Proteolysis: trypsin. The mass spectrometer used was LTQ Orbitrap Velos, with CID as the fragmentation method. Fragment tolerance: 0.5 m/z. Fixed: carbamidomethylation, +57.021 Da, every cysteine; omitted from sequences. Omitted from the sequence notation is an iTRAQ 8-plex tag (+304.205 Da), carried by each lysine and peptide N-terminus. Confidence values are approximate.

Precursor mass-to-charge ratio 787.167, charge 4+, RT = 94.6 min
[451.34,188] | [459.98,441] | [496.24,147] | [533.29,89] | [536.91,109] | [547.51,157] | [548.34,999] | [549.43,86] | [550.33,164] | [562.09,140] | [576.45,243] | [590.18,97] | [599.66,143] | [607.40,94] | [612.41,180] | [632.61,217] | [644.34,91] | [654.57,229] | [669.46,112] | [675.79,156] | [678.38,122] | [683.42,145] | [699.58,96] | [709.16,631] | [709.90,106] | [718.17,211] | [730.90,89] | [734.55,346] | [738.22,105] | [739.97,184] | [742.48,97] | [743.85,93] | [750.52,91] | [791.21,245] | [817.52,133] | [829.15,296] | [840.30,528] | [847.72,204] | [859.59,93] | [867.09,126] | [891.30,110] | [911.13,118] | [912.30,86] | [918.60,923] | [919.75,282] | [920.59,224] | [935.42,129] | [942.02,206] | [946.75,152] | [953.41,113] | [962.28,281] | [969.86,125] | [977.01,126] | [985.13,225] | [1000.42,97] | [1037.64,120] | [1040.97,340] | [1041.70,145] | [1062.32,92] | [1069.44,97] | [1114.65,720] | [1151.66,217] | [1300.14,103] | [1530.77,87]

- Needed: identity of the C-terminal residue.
  Lysine, K.

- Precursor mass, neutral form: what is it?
  Neutral mass: 3144.639 Da; formula: (m/z − 1.00728) × 4.

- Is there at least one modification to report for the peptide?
  Yes, specifically oxidation on M16.

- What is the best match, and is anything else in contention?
  1. SPQELYELTSLICELM(+15.99)PCLPK (prob. 0.99)

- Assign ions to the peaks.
  451.34	y1
548.34	y2
918.60	y5
459.98	y5++
533.29	y6++
654.57	y8++
734.55	y9++
791.21	y10++
847.72	y11++
891.30	y12++
859.59	b5
1151.66	b7
840.30	b12++
1040.97	b15++
1114.65	b16++
911.13	b13-H2O++
549.43	y2 iso1
919.75	y5 iso1